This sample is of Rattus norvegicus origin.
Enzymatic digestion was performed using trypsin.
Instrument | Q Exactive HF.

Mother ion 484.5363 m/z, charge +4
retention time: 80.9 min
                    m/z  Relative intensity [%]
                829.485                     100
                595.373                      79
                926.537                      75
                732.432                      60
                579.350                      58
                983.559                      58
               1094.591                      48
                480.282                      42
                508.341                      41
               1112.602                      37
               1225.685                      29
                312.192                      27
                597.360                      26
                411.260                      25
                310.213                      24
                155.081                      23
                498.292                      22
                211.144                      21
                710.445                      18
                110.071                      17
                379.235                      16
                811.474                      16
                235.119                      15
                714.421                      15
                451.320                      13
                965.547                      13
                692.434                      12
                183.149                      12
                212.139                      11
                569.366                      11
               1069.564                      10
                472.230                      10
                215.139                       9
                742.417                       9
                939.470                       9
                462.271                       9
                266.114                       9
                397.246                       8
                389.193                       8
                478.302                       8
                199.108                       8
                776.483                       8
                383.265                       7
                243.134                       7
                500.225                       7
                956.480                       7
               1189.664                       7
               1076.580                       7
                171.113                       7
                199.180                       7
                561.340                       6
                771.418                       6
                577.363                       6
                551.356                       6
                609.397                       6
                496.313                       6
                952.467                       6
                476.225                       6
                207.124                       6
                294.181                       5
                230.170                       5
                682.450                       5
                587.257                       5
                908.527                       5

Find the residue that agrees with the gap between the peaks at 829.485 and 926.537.
A difference of 97.052 is observed; it matches proline (P), residue mass 97.053.

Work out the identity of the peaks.
| m/z | ion |
|---|---|
| 451.32 | y1 |
| 508.34 | y2 |
| 595.37 | y3 |
| 732.43 | y4 |
| 829.49 | y5 |
| 926.54 | y6 |
| 983.56 | y7 |
| 1112.60 | y8 |
| 1225.69 | y9 |
| 199.11 | b2 |
| 312.19 | b3 |
| 411.26 | b4 |
| 498.29 | b5 |
| 597.36 | b6 |
| 710.45 | b7 |
| 577.36 | y3-H2O |
| 714.42 | y4-H2O |
| 811.47 | y5-H2O |
| 908.53 | y6-H2O |
| 965.55 | y7-H2O |
| 1094.59 | y8-H2O |
| 294.18 | b3-H2O |
| 579.35 | b6-H2O |
| 692.43 | b7-H2O |
| 171.11 | a2 |
| 383.27 | a4 |
| 569.37 | a6 |
| 682.45 | a7 |
| 480.28 | precursor-NH3++++ |
| 155.08 | GP internal |
| 183.15 | PL-CO internal |
| 207.12 | PH-CO internal |
| 211.14 | PL internal |
| 215.14 | LE-CO internal |
| 235.12 | PH internal |
| 243.13 | LE internal |
| 310.21 | PLV internal |
| 389.19 | GPPH internal |
| 397.25 | PLVS internal |
| 476.23 | PPHSG internal |
| 496.31 | PLVSV internal |
| 609.40 | PLVSVL internal |
| 110.07 | H immonium |

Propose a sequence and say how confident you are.
TPLVSVLLEGPPHSGK[TMTpro] - high

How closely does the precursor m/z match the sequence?
The calculated m/z equals 484.5363; accordingly, the error equals 0.0 ppm.

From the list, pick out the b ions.
b2, b3, b4, b5, b6 and b7.